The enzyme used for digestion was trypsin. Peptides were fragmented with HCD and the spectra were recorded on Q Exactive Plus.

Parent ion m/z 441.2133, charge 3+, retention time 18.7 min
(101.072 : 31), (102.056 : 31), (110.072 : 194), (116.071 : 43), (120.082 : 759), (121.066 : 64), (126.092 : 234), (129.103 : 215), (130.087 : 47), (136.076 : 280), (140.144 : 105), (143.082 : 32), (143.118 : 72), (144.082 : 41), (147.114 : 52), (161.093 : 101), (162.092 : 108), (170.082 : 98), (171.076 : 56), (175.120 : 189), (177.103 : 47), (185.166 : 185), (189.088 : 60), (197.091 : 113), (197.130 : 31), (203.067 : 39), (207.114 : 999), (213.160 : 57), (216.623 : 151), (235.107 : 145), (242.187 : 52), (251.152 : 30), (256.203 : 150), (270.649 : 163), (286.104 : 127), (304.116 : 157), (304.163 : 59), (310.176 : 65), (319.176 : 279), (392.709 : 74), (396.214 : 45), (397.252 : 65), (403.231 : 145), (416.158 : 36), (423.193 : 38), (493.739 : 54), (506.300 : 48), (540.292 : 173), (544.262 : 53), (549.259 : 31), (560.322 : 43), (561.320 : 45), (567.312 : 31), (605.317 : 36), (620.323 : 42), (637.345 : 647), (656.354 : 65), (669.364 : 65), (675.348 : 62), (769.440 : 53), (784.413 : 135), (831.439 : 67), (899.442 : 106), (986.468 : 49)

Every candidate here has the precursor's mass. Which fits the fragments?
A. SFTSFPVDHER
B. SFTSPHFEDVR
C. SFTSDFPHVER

Candidate C.

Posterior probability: 99%
Peak identities:
- a2, 207.114
- immonium F, 120.082
- y5, 637.345
- y5^2, 319.176
- immonium H, 110.072
- y1, 175.120
- y4, 540.292
- y4^2, 270.649
- TSD internal, 304.116
- b2, 235.107
- y3, 403.231
- y6, 784.413
- TSD-H2O internal, 286.104
- y7, 899.442
- TS-CO internal, 161.093
- y6^2, 392.709
- TS internal, 189.088
- y2, 304.163
- TS-H2O internal, 171.076
- y8^2, 493.739
- y9^2, 544.262
- y8, 986.468
- y5-NH3, 620.323
- SD internal, 203.067
- b4, 423.193
- immonium E, 102.056